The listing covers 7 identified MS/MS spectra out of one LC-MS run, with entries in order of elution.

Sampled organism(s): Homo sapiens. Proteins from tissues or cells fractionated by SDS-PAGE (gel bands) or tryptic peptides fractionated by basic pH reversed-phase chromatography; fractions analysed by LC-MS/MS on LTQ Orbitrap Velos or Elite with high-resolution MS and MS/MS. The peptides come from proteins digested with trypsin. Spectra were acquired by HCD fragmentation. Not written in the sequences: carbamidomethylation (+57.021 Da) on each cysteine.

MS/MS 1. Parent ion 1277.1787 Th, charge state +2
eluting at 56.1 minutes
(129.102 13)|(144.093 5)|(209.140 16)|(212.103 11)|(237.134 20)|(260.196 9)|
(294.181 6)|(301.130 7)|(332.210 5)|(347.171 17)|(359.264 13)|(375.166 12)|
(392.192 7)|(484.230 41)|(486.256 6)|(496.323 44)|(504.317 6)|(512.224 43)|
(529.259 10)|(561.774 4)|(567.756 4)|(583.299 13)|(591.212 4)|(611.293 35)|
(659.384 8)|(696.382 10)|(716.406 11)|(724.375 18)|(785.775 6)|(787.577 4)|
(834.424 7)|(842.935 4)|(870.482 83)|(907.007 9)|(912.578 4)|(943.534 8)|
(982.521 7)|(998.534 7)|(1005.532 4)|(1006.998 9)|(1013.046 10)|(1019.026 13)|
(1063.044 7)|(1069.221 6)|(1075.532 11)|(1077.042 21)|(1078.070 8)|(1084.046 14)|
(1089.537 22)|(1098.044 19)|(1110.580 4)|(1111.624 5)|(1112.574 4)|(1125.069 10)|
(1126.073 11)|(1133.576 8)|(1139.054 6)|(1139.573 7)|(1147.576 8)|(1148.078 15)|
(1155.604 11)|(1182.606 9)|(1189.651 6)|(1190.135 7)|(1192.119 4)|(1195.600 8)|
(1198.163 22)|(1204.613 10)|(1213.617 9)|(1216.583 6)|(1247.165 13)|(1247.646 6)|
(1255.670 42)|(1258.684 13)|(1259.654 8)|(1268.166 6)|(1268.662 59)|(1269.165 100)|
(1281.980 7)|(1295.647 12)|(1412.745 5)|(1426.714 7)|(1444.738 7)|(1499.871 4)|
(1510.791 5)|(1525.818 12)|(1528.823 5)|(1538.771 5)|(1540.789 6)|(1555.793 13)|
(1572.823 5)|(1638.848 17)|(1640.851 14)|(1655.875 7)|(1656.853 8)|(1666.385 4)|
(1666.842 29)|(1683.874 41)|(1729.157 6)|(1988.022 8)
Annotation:
260.196: y2+
359.264: y3+
496.323: y4+
659.384: y5+
716.406: y6+
870.482: y8+
998.534: y9+
1111.624: y10+
1258.684: y11+
1444.738: y13+
907.007: y16++
1013.046: y18++
1198.163: y21++
529.259: b4+
1295.647: b11+
1555.793: b13+
1683.874: b14+
1098.044: b19++
1147.576: b20++
129.102: y1-H2O+
1525.818: y14-H2O+
1189.651: y21-NH3++
1538.771: b13-NH3+
1666.842: b14-NH3+
1089.537: b19-NH3++
1139.054: b20-NH3++
1195.600: b21-NH3++
1655.875: a14+
1268.166: p-H2O++
1268.662: p-NH3++
212.103: int. PGG
375.166: int. PGGY
512.224: int. PGGYH
611.293: int. PGGYHV
1148.078: b20++ isotope
1269.165: p-NH3++ isotope
Ranking: {"(carb)-DLKEPDRIVGEFLQPGGYHVLK": 0.99}

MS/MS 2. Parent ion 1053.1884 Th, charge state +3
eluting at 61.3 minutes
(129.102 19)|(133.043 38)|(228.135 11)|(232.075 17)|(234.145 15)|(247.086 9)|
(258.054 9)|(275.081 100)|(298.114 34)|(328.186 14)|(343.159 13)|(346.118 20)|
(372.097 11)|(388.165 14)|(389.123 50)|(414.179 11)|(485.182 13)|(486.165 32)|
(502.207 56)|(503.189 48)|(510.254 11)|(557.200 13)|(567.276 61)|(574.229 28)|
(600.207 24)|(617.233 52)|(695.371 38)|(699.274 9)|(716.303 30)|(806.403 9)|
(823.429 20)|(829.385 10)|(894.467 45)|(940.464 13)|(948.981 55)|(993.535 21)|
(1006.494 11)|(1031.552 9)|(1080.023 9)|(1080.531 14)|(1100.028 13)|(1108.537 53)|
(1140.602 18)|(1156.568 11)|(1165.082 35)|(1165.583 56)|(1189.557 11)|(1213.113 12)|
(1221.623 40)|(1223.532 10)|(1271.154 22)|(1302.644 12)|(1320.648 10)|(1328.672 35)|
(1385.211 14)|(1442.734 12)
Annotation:
234.145: y2+
510.254: y4+
567.276: y5+
695.371: y6+
823.429: y7+
894.467: y8+
993.535: y9+
1140.602: y10+
948.981: y17++
1006.494: y18++
1080.023: y19++
1108.537: y20++
1165.082: y21++
1221.623: y22++
1271.154: y23++
1328.672: y24++
1385.211: y25++
275.081: b2+
389.123: b3+
502.207: b4+
617.233: b5+
716.303: b6+
829.385: b7+
129.102: y1-H2O+
806.403: y7-NH3+
940.464: y17-NH3++
1100.028: y20-NH3++
1156.568: y21-NH3++
1213.113: y22-NH3++
372.097: b3-NH3+
485.182: b4-NH3+
600.207: b5-NH3+
699.274: b6-NH3+
247.086: a2+
228.135: int. NL
328.186: int. LDV
343.159: int. NLD
388.165: int. CNL
503.189: int. CNLD
133.043: imm(C(cam))
1080.531: y19++ isotope
1165.583: y21++ isotope
Ranking: {"(carb)-ACNLDVILGFDGSRDQNVFVAQKGFESK": 0.99}

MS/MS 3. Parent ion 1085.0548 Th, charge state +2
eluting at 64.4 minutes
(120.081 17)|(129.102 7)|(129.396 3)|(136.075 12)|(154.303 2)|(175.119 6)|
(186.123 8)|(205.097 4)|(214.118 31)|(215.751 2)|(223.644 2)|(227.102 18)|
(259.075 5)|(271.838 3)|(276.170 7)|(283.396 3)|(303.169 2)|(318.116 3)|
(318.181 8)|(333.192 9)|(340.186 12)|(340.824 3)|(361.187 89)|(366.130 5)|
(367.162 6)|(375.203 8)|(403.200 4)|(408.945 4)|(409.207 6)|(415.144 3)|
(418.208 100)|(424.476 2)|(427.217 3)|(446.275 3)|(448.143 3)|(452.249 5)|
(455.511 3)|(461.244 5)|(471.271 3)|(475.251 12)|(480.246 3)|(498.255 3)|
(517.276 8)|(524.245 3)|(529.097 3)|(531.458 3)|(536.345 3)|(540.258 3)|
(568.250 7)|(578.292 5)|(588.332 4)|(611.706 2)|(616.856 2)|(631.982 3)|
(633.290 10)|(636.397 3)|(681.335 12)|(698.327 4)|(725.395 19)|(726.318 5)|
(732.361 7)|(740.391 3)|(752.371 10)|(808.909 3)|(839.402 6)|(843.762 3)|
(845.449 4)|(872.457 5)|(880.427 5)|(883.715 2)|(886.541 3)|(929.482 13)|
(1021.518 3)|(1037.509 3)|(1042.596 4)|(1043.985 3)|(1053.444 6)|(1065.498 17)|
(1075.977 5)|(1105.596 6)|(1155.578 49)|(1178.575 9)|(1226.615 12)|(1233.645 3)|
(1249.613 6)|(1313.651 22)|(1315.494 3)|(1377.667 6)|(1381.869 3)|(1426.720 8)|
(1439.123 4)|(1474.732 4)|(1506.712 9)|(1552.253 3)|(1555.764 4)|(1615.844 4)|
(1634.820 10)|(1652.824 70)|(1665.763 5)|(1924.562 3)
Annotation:
475.251: y4+
588.332: y5+
725.395: y6+
872.457: y7+
929.482: y8+
1155.578: y10+
578.292: y10++
1226.615: y11+
1313.651: y12+
1426.720: y13+
1555.764: y14+
1652.824: y15+
214.118: b2+
361.187: b3+
418.208: b4+
517.276: b5+
129.102: y1-H2O+
1634.820: y15-H2O+
186.123: a2+
333.192: a3+
205.097: int. FG
227.102: int. PE
318.181: int. LFG
340.186: int. PEL
427.217: int. PELS
498.255: int. PELSA
568.250: int. PEGFH
681.335: int. PEGFHI
120.081: imm(F)
Ranking: {"(carb)-GLFGVPELSAPEGFHIAQEK": 0.99}

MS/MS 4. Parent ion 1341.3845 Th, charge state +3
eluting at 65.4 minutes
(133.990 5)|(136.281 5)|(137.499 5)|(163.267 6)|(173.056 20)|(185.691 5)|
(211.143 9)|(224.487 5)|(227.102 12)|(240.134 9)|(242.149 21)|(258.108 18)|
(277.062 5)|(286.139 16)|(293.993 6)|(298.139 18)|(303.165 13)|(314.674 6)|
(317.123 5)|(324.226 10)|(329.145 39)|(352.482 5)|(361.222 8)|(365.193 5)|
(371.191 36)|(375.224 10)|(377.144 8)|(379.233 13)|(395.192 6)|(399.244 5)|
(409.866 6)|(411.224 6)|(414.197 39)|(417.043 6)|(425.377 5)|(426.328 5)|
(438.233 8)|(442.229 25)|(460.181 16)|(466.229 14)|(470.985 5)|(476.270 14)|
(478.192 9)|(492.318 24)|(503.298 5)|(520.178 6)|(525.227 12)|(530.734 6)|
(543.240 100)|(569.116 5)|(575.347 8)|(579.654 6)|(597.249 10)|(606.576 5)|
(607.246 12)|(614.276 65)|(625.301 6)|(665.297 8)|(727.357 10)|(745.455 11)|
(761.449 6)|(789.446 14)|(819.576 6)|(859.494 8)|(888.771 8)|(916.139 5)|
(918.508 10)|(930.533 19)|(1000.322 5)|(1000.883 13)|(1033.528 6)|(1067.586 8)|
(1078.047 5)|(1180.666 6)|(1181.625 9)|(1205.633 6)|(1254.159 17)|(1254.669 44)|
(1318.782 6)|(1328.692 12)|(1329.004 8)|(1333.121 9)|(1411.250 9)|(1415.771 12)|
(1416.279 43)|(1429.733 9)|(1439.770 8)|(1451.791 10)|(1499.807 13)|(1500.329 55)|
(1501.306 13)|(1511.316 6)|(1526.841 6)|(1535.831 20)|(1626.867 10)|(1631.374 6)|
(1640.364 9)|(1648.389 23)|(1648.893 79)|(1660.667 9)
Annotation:
375.224: y3+
476.270: y4+
918.508: y8+
1033.528: y9+
1205.633: y22++
1254.159: y23++
1415.771: y26++
1499.807: y28++
1648.389: y31++
173.056: b1+
286.139: b2+
414.197: b3+
543.240: b4+
614.276: b5+
727.357: b6+
1526.841: y29-NH3++
525.227: b4-H2O+
597.249: b5-NH3+
240.134: int. APA
298.139: int. PEA
324.226: int. PLL
329.145: int. QEA
371.191: int. LQE
379.233: int. PAPL
395.192: int. PEAP
411.224: int. EALP
442.229: int. LQEA
466.229: int. PEAPA
492.318: int. PAPLL
1254.669: y23++ isotope
1648.893: y31++ isotope
Ranking: {"(carb)-ELQEALPEAPAPLLPHITATSLLGTREPDTEVITVEK": 0.90}

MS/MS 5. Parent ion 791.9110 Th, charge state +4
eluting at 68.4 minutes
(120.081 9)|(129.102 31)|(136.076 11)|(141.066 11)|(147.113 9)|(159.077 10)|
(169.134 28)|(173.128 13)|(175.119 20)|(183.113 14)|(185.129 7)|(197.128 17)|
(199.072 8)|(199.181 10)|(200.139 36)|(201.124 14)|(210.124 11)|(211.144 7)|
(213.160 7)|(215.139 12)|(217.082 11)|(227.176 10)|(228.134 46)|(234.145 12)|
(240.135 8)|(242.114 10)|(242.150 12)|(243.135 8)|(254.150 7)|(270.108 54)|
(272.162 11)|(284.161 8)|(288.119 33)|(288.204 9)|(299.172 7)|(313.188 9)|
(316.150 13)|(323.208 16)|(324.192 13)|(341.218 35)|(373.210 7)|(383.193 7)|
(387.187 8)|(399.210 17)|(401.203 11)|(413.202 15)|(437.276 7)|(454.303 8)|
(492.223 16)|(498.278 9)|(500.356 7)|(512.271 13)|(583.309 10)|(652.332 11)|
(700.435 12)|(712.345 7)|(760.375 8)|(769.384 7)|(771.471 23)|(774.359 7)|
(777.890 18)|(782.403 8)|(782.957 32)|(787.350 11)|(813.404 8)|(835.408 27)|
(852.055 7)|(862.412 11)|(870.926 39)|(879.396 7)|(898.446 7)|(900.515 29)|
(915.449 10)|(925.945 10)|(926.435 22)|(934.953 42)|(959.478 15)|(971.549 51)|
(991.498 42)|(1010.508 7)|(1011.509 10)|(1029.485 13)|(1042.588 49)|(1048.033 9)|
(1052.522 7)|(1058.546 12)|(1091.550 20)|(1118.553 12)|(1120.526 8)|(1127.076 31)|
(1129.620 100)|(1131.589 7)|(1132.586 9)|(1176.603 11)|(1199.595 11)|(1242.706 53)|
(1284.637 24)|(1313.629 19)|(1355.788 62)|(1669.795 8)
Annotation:
175.119: y1+
399.210: y3+
498.278: y4+
787.350: y6+
915.449: y7+
1029.485: y8+
1199.595: y10+
1313.629: y11+
777.890: y13++
1669.795: y14+
835.408: y14++
870.926: y15++
934.953: y16++
991.498: y17++
1048.033: y18++
1091.550: y19++
1127.076: y20++
1176.603: y21++
1284.637: y23++
159.077: b2+
288.119: b3+
401.203: b4+
813.404: b8+
712.345: y12-H2O++
769.384: y13-NH3++
862.412: y15-NH3++
925.945: y16-H2O++
926.435: y16-NH3++
1118.553: y20-NH3++
141.066: b2-H2O+
270.108: b3-H2O+
383.193: b4-H2O+
1052.522: b11-H2O+
373.210: a4+
254.150: int. ASI-H2O
272.162: int. ASI
284.161: int. PVS
313.188: int. LQA
316.150: int. VSE
387.187: int. SEVA
413.202: int. PVSE
512.271: int. PVSEV
583.309: int. PVSEVA
Ranking: {"ASELPVSEVASILQADLQNGLNKCEVSHR": 0.90}

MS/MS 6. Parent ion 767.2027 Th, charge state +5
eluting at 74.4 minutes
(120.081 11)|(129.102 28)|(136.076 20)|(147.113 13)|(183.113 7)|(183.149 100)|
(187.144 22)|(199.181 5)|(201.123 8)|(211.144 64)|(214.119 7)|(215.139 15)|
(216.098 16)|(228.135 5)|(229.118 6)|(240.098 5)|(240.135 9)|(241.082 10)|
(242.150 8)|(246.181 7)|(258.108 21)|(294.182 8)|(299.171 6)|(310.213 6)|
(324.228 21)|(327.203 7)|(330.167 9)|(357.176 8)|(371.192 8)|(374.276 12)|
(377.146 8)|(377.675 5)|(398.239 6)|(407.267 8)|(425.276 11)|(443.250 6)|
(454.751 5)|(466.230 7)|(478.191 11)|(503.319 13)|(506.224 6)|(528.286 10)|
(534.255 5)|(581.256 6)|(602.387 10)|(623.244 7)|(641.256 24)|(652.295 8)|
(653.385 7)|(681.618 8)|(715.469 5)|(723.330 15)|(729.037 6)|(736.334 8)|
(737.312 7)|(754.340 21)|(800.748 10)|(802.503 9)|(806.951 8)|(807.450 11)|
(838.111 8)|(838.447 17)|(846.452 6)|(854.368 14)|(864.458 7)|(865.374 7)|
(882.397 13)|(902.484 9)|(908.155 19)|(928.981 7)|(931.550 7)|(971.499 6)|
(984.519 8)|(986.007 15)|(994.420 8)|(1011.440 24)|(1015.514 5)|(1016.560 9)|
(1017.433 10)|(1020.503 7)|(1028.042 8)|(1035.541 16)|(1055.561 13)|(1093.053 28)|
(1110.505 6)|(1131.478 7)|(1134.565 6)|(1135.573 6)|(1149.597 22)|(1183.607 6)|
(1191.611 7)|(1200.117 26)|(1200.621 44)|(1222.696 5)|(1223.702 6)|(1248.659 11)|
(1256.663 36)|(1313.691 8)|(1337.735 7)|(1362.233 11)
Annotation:
147.113: y1+
246.181: y2+
374.276: y3+
503.319: y4+
602.387: y5+
715.469: y6+
802.503: y7+
931.550: y8+
1222.696: y10+
1337.735: y11+
806.951: y13++
864.458: y14++
928.981: y15++
986.007: y16++
1035.541: y17++
1093.053: y18++
729.037: y18+++
1149.597: y19++
1200.117: y20++
1256.663: y21++
838.111: y21+++
908.155: y23+++
216.098: b2+
478.191: b4+
641.256: b5+
754.340: b6+
882.397: b7+
1011.440: b8+
1110.505: b9+
129.102: y1-H2O+
1191.611: y20-NH3++
623.244: b5-H2O+
736.334: b6-H2O+
737.312: b6-NH3+
865.374: b7-NH3+
994.420: b8-NH3+
310.213: int. VPI
324.228: int. PIL
330.167: int. TLD
357.176: int. QEV
371.192: int. LQE
377.146: int. NFD
425.276: int. PILT
443.250: int. LTLD
506.224: int. DFKD
534.255: int. YLQE
653.385: int. PILTLD
120.081: imm(F)
136.076: imm(Y)
807.450: y13++ isotope
838.447: y21+++ isotope
1200.621: y20++ isotope
1223.702: y10+ isotope
Ranking: {"TNFDYLQEVPILTLDVNEDFKDKYESLVEKVK": 0.90}

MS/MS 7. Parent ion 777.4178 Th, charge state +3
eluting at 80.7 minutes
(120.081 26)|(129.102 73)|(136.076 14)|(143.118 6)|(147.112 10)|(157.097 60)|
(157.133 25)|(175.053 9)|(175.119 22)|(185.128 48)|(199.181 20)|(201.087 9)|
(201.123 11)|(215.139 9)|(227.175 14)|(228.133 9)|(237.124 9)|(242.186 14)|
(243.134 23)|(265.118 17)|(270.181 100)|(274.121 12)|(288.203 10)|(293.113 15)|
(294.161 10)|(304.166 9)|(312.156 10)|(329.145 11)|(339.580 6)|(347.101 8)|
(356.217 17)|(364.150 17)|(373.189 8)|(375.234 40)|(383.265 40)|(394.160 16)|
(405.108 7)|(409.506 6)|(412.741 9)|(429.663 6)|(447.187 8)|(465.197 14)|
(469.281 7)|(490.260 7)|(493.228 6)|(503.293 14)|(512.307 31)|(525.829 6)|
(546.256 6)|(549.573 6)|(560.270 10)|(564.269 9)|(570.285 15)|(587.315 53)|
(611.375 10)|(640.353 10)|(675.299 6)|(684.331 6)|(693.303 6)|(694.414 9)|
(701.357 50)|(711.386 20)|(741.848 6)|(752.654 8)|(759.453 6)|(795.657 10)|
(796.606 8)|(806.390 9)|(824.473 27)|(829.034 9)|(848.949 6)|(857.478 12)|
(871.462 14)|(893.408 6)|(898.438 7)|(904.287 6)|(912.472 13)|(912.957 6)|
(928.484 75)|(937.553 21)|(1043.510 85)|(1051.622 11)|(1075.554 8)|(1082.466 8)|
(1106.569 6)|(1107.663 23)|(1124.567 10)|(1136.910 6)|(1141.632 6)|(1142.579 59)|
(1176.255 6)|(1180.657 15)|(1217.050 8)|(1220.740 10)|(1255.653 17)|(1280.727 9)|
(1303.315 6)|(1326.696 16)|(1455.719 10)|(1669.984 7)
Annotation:
175.119: y1+
288.203: y2+
375.234: y3+
490.260: y4+
587.315: y5+
294.161: y5++
701.357: y6+
871.462: y8+
928.484: y9+
1043.510: y10+
1142.579: y11+
1255.653: y12+
1326.696: y13+
157.097: b1+
270.181: b2+
383.265: b3+
512.307: b4+
611.375: b5+
237.124: y4-NH3++
570.285: y5-NH3+
684.331: y6-NH3+
1124.567: y11-H2O+
694.414: b6-H2O+
857.478: b7-H2O+
129.102: a1+
242.186: a2+
157.133: int. AI-CO
185.128: int. AI
199.181: int. LL-CO
201.087: int. EA
201.123: int. VT
215.139: int. LE-CO
227.175: int. LL
228.133: int. IN
243.134: int. LE
265.118: int. TY
293.113: int. YE
329.145: int. VDGG
356.217: int. LLE
364.150: int. YEA
394.160: int. TYE
465.197: int. TYEA
493.228: int. EVTY
136.076: imm(Y)
Ranking: {"(carb)-LLLEVTYEAIVDGGINPDSLR": 0.99}